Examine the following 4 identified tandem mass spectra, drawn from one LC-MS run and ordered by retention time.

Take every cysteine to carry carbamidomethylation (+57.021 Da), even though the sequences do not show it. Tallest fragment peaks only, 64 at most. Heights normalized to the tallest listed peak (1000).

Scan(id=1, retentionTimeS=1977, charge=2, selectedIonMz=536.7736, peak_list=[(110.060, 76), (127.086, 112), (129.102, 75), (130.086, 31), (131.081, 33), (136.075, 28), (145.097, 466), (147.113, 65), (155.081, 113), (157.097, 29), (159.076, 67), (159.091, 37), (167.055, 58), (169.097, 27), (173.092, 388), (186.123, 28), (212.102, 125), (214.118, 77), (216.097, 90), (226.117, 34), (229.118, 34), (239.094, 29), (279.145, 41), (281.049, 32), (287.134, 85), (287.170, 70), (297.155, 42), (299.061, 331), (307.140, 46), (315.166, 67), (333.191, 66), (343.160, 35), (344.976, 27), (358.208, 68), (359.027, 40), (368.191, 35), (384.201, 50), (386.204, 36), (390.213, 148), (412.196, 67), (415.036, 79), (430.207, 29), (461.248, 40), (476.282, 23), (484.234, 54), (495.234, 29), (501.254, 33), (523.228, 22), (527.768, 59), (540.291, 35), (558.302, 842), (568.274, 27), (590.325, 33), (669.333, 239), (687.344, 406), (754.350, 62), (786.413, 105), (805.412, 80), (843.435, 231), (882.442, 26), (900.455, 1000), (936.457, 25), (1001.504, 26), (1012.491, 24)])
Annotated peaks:
- y1, 147.113
- y2, 333.191
- y3, 390.213
- y4, 461.248
- y5, 558.302
- y6, 687.344
- y7, 786.413
- y8, 843.435
- y9, 900.455
- y10, 1001.504
- y10^2, 501.254
- b2, 173.092
- b4, 287.134
- b5, 386.204
- y1-18, 129.102
- y1-17, 130.086
- y6-18, 669.333
- y9-18, 882.442
- b2-18, 155.081
- b3-18, 212.102
- b5-18, 368.191
- a2, 145.097
- a5, 358.208
- parent-18^2, 527.768
- TG-28 internal, 131.081
- GV internal, 157.097
- TG internal, 159.076
- PA internal, 169.097
- GGV internal, 214.118
- TGG internal, 216.097
- PAG internal, 226.117
- VE internal, 229.118
- TGGV internal, 315.166
- GGVE internal, 343.160
- PAGW internal, 412.196
- immonium W, 159.091
Rank 1: ATGGVEPAGWK - firm, 99%
Theoretical neutral mass: 1071.5349 Da | Mass error: -2.1 ppm | Explained intensity: 78% | Protein: C-type lectin domain family 14 member A (CLEC14A, Q86T13)
Further peaks fit a co-eluting peptide: ATANSQVMGSANSTLR (3+, m/z 536.60): y4 476.282, y5 590.325, y8 805.412, y9 936.457

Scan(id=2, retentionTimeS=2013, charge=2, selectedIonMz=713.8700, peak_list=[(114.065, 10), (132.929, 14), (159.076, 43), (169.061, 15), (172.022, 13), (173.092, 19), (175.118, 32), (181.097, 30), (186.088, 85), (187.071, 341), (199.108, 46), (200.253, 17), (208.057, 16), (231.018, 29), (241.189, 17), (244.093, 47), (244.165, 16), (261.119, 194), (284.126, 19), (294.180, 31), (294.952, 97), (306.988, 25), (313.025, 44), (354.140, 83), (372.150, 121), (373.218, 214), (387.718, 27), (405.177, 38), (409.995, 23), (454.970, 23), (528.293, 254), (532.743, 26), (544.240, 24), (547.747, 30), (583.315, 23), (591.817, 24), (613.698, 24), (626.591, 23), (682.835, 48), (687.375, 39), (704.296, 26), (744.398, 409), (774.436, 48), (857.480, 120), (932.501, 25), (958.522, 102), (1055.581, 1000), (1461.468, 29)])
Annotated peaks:
- y1, 175.118
- y3, 373.218
- y7, 687.375
- y8, 744.398
- y9, 857.480
- y10, 958.522
- y11, 1055.581
- y11^2, 528.293
- b2, 187.071
- b3, 244.093
- b4, 372.150
- y12-18^2, 583.315
- b2-18, 169.061
- b4-18, 354.140
- a2, 159.076
- PT-18 internal, 181.097
- GQ internal, 186.088
- PT internal, 199.108
Rank 1: GEGQPTLGGTGVPTR - good, 90%
Theoretical neutral mass: 1425.7212 Da | Mass error: +3.0 ppm | Explained intensity: 75% | Protein: C-type lectin domain family 14 member A (CLEC14A, Q86T13)

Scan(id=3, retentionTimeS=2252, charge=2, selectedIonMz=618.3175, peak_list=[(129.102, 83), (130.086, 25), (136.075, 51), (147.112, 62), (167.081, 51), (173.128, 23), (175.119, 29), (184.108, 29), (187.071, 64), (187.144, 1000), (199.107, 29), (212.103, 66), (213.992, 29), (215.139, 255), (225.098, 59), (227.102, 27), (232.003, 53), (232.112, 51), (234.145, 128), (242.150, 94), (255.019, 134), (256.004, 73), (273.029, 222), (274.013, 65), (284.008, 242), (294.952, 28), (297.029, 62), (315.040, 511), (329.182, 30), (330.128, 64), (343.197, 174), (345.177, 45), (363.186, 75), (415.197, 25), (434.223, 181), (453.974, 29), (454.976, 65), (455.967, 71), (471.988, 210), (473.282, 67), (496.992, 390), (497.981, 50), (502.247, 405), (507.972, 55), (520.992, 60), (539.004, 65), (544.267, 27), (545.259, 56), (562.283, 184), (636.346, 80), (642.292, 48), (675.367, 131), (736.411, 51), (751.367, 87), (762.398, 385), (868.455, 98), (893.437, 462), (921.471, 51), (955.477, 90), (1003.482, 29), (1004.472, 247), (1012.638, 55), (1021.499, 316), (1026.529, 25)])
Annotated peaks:
- y1, 147.112
- y2, 234.145
- y3, 363.186
- y4, 434.223
- y5, 562.283
- y6, 675.367
- y7, 762.398
- y8, 893.437
- y9, 1021.499
- b2, 215.139
- b3, 343.197
- y1-18, 129.102
- y1-17, 130.086
- y3-18, 345.177
- y5-18, 544.267
- y5-17, 545.259
- y6-18^2, 329.182
- y9-18, 1003.482
- y9-17, 1004.472
- y9-18^2, 502.247
- a2, 187.144
- LQ internal, 242.150
Rank 1: TLQMSLQAESK - firm, 99%
Theoretical neutral mass: 1234.6227 Da | Mass error: -1.9 ppm | Explained intensity: 55% | Protein: C-type lectin domain family 14 member A (CLEC14A, Q86T13)

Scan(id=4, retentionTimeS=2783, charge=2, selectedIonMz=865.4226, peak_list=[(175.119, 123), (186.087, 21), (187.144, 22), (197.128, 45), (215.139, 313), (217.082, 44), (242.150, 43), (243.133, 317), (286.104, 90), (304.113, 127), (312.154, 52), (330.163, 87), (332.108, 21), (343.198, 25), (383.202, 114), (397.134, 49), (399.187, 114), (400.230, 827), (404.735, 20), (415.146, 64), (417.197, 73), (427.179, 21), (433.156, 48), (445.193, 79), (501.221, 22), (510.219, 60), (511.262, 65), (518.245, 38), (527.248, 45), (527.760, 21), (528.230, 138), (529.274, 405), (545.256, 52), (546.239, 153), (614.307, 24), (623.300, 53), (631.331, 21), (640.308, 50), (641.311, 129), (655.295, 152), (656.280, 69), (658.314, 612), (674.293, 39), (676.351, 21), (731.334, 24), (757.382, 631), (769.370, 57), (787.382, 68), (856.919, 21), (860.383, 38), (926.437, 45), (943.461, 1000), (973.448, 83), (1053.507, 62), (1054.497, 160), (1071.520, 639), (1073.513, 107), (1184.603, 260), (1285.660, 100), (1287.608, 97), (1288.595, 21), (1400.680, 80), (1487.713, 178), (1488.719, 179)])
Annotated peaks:
- y1, 175.119
- y3, 400.230
- y4, 529.274
- y5, 658.314
- y6, 757.382
- y7, 943.461
- y8, 1071.520
- y9, 1184.603
- y10, 1285.660
- y11, 1400.680
- y12, 1487.713
- b2, 243.133
- b3, 330.163
- b4, 445.193
- b5, 546.239
- b7, 787.382
- y3-17, 383.202
- y4-18, 511.262
- y5-18, 640.308
- y7-17, 926.437
- y8-18, 1053.507
- y8-17, 1054.497
- b3-18, 312.154
- b4-18, 427.179
- b5-18, 528.230
- b6-18, 641.311
- b7-18, 769.370
- a2, 215.139
- a4, 417.197
- a5, 518.245
- ES internal, 217.082
- LQ internal, 242.150
- SDT-18 internal, 286.104
- SDT internal, 304.113
- ESD internal, 332.108
- TLQ internal, 343.198
- ESDT internal, 433.156
- y12 isotope, 1488.719
Rank 1: LESDTLQWVEEPQR - firm, 99%
Theoretical neutral mass: 1728.8319 Da | Mass error: -0.7 ppm | Explained intensity: 85% | Protein: C-type lectin domain family 14 member A (CLEC14A, Q86T13)

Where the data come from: Sample from Homo sapiens. Precursors were fragmented using HCD.